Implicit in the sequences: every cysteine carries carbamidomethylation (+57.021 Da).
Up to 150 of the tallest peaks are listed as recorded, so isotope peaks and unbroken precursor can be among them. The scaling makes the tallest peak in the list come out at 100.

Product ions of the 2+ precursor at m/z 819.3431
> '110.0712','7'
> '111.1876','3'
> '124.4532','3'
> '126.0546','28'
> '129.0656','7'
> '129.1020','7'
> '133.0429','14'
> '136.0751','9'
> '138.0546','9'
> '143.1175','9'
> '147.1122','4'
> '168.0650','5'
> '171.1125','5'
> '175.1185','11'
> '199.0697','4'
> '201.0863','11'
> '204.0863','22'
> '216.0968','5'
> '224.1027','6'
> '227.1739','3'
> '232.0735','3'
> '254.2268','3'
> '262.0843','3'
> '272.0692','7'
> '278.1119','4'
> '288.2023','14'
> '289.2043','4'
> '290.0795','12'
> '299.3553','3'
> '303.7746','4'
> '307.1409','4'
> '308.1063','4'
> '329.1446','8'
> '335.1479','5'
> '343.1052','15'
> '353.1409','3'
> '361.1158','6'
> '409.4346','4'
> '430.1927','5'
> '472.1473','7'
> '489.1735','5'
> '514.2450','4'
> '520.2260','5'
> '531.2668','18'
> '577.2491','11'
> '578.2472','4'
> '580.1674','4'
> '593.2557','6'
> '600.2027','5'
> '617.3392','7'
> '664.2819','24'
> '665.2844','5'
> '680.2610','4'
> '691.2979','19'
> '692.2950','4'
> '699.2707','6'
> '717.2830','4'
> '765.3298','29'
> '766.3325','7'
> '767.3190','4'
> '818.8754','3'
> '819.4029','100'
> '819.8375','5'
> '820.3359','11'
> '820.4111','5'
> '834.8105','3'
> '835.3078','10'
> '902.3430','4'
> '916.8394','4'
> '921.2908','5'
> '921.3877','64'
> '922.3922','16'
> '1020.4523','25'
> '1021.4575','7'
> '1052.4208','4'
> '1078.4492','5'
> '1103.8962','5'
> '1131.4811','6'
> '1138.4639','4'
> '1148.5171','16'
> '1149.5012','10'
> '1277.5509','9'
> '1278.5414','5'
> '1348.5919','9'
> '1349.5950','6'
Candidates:
1) ECAEQVTECPVCR, near certain, 99%
PTMs: only the fixed ones
Elemental formula: C63H104N20O25S3
Theoretical neutral mass: 1636.6644 Da
Precursor mass error: +4.4 ppm
Explained intensity: 40%
Backbone bonds with an ion: 9 of 12
Order not shown by the fragments: E1-C2, T7-E8, P10-V11
Peak identities: 175.1185 (y1) | 335.1479 (y2) | 531.2668 (y4) | 691.2979 (y5) | 921.3877 (y7) | 1020.4523 (y8) | 1148.5171 (y9) | 1277.5509 (y10) | 1348.5919 (y11) | 290.0795 (b2) | 361.1158 (b3) | 717.2830 (b6) | 514.2450 (y4-NH3) | 1131.4811 (y9-NH3) | 272.0692 (b2-H2O) | 343.1052 (b3-H2O) | 472.1473 (b4-H2O) | 600.2027 (b5-H2O) | 699.2707 (b6-H2O) | 262.0843 (a2) | 201.0863 (int(AE)) | 232.0735 (int(CA)) | 329.1446 (int(AEQ)) | 489.1735 (int(CAEQ)) | 133.0429 (imm C(cam)) | 692.2950 (y5 isotope) | 922.3922 (y7 isotope) | 1021.4575 (y8 isotope) | 1349.5950 (y11 isotope)

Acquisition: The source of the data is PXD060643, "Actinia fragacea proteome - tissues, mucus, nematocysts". Organism of origin: Actinia fragacea. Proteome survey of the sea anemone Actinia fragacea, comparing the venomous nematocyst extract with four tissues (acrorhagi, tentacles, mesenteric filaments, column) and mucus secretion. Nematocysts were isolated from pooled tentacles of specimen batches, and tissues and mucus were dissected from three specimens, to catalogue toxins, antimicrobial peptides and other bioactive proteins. Conditions of this sample: material: nematocysts; extract: SDT buffer protein extract, trypsin digest. Digestion: trypsin. Mass spectrometer: Q Exactive HF.